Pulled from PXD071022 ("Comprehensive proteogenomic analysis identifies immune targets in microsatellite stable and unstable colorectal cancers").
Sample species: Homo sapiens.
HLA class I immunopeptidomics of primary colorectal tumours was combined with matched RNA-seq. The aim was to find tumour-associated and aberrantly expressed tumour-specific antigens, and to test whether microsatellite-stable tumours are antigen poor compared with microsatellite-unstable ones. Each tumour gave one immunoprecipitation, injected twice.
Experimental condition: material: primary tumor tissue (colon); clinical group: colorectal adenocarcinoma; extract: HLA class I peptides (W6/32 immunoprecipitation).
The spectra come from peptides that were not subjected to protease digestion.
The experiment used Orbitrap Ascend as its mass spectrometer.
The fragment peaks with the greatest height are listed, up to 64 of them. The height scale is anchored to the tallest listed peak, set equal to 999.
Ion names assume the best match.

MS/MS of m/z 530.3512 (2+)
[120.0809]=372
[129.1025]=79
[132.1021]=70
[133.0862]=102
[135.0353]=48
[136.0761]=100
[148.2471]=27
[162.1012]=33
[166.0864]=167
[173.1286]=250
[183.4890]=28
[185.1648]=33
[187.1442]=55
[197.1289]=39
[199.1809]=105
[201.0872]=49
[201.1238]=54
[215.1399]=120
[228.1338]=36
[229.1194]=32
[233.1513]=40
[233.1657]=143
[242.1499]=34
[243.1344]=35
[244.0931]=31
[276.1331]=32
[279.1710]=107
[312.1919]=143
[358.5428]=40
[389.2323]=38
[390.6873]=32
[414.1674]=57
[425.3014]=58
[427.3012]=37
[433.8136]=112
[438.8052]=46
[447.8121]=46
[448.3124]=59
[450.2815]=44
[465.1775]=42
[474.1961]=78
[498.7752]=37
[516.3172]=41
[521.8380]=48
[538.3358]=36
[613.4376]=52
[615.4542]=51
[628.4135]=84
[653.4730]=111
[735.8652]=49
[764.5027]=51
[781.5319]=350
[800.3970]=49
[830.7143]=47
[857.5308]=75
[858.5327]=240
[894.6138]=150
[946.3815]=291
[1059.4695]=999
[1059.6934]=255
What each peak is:
mz,ion
120.0809,immonium F
166.0864,y1
279.1710,y2
427.3012,b4
438.8052,b8-H2O^2
447.8121,b8^2
521.8380,parent-NH3^2
653.4730,b6
764.5027,b7-NH3
781.5319,b7
894.6138,b8
1059.6934,parent
Leading candidate: KKGILLQLF, probability 98%
Mods: none | Elemental formula: C52H90N12O11 | Bonds covered: 4 of 8 | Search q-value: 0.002 | From protein: DNA replication licensing factor MCM4 (MCM4, P33991)